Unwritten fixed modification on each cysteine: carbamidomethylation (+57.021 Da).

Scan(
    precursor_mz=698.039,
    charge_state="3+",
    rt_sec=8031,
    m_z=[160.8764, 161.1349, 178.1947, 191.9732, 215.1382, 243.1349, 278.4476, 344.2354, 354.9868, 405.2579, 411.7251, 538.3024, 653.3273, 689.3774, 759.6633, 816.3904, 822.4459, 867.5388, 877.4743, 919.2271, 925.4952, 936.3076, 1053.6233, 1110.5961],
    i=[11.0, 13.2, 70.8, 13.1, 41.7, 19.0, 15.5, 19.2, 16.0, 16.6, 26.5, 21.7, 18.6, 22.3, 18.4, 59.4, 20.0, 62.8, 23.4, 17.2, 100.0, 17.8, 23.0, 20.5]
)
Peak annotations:
538.3024  y4
653.3273  y5
816.3904  y6
925.4952  y15++
243.1349  b2
215.1382  a2
Candidates, best first:
1) LEPTERPLQIVYDYLSR (prob. 90%)
Mods: none; Calculated mass: 2091.1001 Da; From protein: PH domain leucine-rich repeat-containing protein phosphatase 2 (PHLPP2, Q6ZVD8); Protein positions: 97-113; Taxon: Homo sapiens

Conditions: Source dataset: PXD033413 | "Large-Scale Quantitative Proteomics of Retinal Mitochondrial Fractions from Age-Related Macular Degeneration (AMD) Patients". Sample source (organism): Homo sapiens. The sample: material: retinal pigment epithelium, organelle-enriched fraction; clinical group: no AMD (Minnesota Grading System stage 1). The digestion used trypsin. Acquired on Orbitrap Fusion Lumos.